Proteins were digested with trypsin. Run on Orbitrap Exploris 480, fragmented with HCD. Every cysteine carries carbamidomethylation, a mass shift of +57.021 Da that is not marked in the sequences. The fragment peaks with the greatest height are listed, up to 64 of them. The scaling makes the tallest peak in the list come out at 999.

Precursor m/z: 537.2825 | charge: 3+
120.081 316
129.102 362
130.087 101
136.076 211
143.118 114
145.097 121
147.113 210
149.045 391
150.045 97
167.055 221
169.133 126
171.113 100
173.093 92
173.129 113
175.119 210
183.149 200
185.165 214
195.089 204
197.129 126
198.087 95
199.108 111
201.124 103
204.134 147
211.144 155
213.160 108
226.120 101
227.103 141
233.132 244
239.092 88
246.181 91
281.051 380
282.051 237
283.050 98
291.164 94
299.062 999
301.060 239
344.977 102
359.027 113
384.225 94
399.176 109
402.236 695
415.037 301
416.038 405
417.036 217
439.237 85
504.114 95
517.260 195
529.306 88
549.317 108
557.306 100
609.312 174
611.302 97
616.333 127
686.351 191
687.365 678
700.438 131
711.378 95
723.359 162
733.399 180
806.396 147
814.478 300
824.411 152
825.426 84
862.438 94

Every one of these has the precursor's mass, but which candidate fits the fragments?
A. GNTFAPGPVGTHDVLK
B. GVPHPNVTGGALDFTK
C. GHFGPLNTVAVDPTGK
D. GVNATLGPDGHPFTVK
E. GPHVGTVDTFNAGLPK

It's C: GHFGPLNTVAVDPTGK.

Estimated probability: 0.99
Fragment assignments: 147.11 y1 | 204.13 y2 | 402.24 y4 | 517.26 y5 | 616.33 y6 | 687.37 y7 | 195.09 b2 | 399.18 b4 | 609.31 b6 | 723.36 b7 | 824.41 b8 | 129.10 y1-H2O | 130.09 y1-NH3 | 384.23 y4-H2O | 806.40 b8-H2O | 120.08 imm. F